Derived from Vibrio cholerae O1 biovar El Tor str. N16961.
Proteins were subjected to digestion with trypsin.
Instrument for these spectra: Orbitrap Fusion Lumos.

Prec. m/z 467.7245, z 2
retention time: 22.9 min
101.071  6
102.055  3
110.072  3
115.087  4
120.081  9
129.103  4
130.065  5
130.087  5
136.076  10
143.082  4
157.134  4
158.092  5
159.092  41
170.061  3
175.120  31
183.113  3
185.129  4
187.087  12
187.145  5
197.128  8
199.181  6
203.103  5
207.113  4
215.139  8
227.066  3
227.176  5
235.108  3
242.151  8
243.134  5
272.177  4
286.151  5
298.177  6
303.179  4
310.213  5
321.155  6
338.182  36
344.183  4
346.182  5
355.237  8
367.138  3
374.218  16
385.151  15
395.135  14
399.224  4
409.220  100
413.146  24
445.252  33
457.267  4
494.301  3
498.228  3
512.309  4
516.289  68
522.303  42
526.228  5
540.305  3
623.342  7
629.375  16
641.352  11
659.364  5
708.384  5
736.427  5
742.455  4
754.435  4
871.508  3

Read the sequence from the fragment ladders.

Precursor m/z 467.7245, charge 2+, neutral mass 933.434 Da.

Reading the y ions from the C-terminus, with water plus a proton (19.018) as the start:
y1 175.120: +156.102 = R
y2 338.182: +163.062 = Y
y3 409.220: +71.038 = A
y4 522.303: +113.083 = L/I
y5 708.384: +186.081 = W
Step from the final y ion to the whole peptide (MH+): 226.06 = a gap, left open

b series (read from the N-terminus; start 1.007, a proton):
b ion 227.066: +226.059 = a gap, left open
b ion 413.146: +186.080 = W
b ion 526.228: +113.082 = L/I
Between the last b ion and the whole peptide (MH+ - H2O): 390.20 = a gap, left open

What the steps support is <226.059>WLAYR; they leave the rest open. Mass does not tell L from I, so L stands for either.

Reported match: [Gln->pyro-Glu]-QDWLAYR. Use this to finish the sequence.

226.059: [Gln->pyro-Glu]-QD, 226.059 by calculation
The whole peptide comes to 933.434 Da, against 933.434 measured.

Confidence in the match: confident, 99%
Fragment matches: 409.220 y(3), 522.303 y(4), 159.092 imm(W), 338.182 y(2), 175.120 y(1), 413.146 b(3), 385.151 a(3), 395.135 b(3)-H2O, 136.076 imm(Y), 101.071 imm(Q), 321.155 y(2)-NH3, 346.182 y(5)-NH3^2+, 526.228 b(4), 158.092 y(1)-NH3, 708.384 y(5), 207.113 internal-AY-CO, 185.129 internal-LA, 157.134 internal-LA-CO, 227.066 b(2), 235.108 internal-AY